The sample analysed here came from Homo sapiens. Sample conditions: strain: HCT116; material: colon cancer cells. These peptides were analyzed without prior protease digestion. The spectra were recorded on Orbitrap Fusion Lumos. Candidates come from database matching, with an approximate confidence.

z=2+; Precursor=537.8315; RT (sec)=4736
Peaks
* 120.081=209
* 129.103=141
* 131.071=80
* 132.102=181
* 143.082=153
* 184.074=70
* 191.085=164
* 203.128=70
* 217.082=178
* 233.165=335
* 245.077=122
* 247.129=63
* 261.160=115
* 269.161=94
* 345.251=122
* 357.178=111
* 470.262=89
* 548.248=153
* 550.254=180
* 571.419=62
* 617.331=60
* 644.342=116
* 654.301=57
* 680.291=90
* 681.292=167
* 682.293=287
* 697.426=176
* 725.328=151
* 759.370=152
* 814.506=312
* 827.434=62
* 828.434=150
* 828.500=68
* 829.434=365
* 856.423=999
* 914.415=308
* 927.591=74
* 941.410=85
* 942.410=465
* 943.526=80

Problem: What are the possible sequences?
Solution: FLNELIKVV
How sure: almost certain, 99%

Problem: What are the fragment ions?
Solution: 345.251 is y3; 571.419 is y5; 814.506 is y7; 927.591 is y8; 261.160 is b2; 617.331 is b5; 233.165 is a2; 120.081 is imm(F)

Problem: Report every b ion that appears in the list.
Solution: b2 and b5.